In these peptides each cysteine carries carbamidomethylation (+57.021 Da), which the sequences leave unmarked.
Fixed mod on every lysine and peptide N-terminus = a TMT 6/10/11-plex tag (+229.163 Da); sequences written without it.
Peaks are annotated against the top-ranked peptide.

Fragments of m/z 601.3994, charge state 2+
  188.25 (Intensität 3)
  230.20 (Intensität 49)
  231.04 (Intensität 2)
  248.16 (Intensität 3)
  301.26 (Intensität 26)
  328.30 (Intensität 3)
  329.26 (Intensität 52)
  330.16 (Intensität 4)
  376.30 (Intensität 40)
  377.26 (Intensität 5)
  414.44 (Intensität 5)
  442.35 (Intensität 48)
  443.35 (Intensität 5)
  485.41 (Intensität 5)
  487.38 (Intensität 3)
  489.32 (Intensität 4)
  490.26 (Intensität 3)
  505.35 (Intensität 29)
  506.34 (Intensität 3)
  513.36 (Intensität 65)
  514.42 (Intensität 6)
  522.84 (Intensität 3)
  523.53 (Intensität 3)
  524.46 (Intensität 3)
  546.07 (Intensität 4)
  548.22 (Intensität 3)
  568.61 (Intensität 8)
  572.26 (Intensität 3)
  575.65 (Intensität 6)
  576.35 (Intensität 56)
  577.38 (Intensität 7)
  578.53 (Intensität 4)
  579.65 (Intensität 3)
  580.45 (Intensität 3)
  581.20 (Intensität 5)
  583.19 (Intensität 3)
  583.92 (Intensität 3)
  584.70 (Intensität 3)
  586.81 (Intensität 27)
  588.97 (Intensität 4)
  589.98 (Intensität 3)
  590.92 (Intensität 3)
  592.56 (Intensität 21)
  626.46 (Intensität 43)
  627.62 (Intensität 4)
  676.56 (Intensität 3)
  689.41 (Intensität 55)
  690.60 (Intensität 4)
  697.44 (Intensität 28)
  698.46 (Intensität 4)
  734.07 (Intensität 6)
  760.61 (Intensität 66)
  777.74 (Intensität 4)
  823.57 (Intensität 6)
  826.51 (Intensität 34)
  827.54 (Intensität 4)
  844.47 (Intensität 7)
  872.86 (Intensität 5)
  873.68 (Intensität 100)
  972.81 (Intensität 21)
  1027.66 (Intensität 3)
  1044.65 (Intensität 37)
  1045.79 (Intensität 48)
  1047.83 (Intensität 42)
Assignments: a(1) 301.26, b(1) 329.26, y(1) 376.30, y(1) iso1 377.26, a(2) 414.44, b(2) 442.35, b(2) iso1 443.35, a(3) 485.41, y(2)-18 487.38, y(2) 505.35, y(2) iso1 506.34, b(3) 513.36, b(3) iso1 514.42, y(3) 576.35, y(3) iso1 577.38, precursor-18^2+ 592.56, b(4) 626.46, b(4) iso1 627.62, y(4) 689.41, y(4) iso1 690.60, b(5) 697.44, b(5) iso1 698.46, y(5) 760.61, b(6) 826.51, b(6) iso1 827.54, y(6) 873.68
Ranked matches:
* VLALAEK (confidence 99%)
Molecular formula: C50[13C]8H102N10[15N]2O14; Mass error: -0.4 ppm; Bond coverage: 6 of 6; Specificity: one end was not made by the enzyme

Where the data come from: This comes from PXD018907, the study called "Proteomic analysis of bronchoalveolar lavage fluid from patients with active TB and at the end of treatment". organism=Homo sapiens. Experimental condition: material: bronchoalveolar lavage fluid supernatant; mixed groups: active TB pretreatment and end of treatment in one TMT set; extract: albumin and IgG depleted, C18 StageTip fractionated peptides; fraction: fraction 7. Peptides were produced with trypsin as the protease. Instrument = Orbitrap Fusion Lumos; fragmentation = CID. Low-resolution MS/MS; allow 0.5 m/z on fragment masses.